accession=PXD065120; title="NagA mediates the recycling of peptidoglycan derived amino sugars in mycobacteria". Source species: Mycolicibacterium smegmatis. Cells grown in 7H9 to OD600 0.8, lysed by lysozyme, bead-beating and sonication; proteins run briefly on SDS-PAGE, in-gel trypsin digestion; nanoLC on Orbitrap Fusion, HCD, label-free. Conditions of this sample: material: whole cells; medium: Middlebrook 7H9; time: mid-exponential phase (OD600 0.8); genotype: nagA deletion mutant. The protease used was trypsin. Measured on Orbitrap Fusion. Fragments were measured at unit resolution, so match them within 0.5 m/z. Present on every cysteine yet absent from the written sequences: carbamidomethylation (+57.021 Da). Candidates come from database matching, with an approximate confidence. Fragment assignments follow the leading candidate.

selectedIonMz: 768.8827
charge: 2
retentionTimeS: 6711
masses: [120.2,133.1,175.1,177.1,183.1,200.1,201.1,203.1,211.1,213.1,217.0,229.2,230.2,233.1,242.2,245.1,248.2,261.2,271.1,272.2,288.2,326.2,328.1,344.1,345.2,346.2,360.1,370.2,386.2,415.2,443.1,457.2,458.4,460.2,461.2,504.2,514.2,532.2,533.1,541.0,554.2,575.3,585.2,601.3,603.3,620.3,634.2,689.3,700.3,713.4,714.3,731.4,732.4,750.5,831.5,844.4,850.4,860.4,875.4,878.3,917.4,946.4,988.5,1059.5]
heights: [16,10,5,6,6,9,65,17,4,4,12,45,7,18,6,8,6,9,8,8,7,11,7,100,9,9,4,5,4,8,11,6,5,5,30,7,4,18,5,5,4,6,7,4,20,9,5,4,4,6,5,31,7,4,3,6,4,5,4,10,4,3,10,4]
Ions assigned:
ion	m/z
y2	203.1
y6	620.3
b2	229.2
b3	344.1
b4	457.2
b5	554.2
b8	917.4
b9	988.5
b10	1059.5
y4-H2O	460.2
y4-NH3	461.2
y5-NH3	532.2
y6-NH3	603.3
b2-H2O	211.1
b3-H2O	326.2
a2	201.1
imm(F)	120.2
y5-NH3 13C	533.1
Leading candidate: DLDLPFTDAAQFLA (near certain, 99%)
PTMs: none; Formula: C71H105N15O23; Calculated mass: 1535.7508 Da; Source protein: Alanine dehydrogenase (ald, A0QVQ8); Residues: 358-371; Taxon: Mycolicibacterium smegmatis